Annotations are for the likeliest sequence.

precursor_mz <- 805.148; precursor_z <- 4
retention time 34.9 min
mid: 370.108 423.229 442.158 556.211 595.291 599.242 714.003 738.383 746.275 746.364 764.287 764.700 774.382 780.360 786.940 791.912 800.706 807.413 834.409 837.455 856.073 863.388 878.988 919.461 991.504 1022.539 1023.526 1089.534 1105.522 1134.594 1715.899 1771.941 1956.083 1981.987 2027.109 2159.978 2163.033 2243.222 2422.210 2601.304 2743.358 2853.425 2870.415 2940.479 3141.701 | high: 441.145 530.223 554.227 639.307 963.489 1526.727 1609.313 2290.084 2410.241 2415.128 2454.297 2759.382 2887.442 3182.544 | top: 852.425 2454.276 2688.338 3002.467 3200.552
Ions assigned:
423.229,y3 +FTR
639.307,y5 +TD
738.383,y6 +V
852.425,y7 +N
1022.539,y9 +GI
878.988,y15²⁺
1956.083,y17 +AQ
2027.109,y18 +A
2454.276,y22
2601.304,y23 +M(ox)
2688.338,y24 +S
2759.382,y25 +A
2887.442,y26 +Q
3002.467,y27 +D
530.223,b5
764.287,b7 +SM(ox)
834.409,y7-H2O
2870.415,y26-NH3
442.158,b4-NH3
599.242,b6-H2O
746.275,b7-H2O
1089.534,b20-H2O²⁺
First choice: NTDQASM(ox)PDNTAAQKVSH(cam)LLGINVTDFTR 45%; NTDQASM(ox)PDNTAAQK(cam)VSHLLGINVTDFTR 25%
Same sequence; the site is what is uncertain.
Measured neutral mass: 3216.563 Da

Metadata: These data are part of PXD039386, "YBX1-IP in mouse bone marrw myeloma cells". This one is from Mus musculus. Experimental condition: material: bone marrow myeloma cells; treatment: immunoprecipitation with anti-YBX1 antibody; extract: YBX1 immunoprecipitate, in-gel trypsin digest. Protein digestion was performed with trypsin. The instrument was Q Exactive HF, and the fragmentation method was CID.